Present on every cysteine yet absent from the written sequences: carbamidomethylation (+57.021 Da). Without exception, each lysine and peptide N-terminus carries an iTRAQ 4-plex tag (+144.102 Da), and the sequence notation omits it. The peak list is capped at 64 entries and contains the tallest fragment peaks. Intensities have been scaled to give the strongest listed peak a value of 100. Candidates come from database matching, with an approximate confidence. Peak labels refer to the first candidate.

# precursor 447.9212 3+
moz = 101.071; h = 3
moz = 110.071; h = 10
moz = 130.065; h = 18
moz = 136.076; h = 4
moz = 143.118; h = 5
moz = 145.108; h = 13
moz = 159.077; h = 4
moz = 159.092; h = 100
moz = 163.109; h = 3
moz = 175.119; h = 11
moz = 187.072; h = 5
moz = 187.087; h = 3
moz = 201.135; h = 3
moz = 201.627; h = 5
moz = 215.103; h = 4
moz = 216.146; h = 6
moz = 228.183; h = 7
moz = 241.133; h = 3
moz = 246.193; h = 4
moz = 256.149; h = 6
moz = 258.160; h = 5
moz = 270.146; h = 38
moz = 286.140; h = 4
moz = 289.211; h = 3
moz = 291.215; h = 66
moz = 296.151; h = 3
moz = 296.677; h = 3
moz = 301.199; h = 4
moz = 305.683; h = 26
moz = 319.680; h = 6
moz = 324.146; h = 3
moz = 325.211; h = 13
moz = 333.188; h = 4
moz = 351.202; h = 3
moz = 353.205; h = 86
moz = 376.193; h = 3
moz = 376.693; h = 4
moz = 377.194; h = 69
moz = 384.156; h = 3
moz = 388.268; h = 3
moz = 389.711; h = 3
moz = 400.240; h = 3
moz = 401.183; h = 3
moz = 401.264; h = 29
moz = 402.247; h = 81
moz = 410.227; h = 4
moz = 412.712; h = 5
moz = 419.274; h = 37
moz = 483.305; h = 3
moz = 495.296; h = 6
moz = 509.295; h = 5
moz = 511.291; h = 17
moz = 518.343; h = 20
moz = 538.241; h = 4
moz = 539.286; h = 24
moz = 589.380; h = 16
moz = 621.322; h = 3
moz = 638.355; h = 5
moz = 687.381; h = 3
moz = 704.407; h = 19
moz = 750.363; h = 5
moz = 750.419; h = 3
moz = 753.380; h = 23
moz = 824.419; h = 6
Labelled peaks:
immonium Q: 101.071
immonium H: 110.071
whole tag: 145.108
DA-CO internal: 159.077
immonium W: 159.092
DA internal: 187.072
y2-NH3++: 201.627
VD internal: 215.103
b1: 216.146
b3++: 270.146
VDA internal: 286.140
y1: 291.215
HW-CO internal: 296.151
b4++: 319.680
HW internal: 324.146
a2: 325.211
b2: 353.205
b5++: 377.194
WVD internal: 401.183
y2-H2O: 401.264
b6++: 412.712
y2: 419.274
a3: 511.291
y3: 518.343
HWVD internal: 538.241
b3: 539.286
y4: 589.380
b4: 638.355
y5-NH3: 687.381
y5: 704.407
b5: 753.380
b6: 824.419
Ranking:
* AHWVDAVQK [99%]
Modified residues: only the fixed ones | Mass error: -2.0 ppm | Matched intensity: 72% | Cleavages seen: 8 of 8 | Protein match: B box and SPRY domain-containing protein (Bspry, Q80YW5) | Organism: Mus musculus

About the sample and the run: Sample origin: Mus musculus. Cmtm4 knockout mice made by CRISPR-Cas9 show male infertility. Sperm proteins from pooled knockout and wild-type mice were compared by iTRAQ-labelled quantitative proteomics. Sample conditions: material: sperm; itraq mix: Cmtm4 knockout and wild type. Proteins were subjected to digestion with trypsin. Spectra from Q Exactive.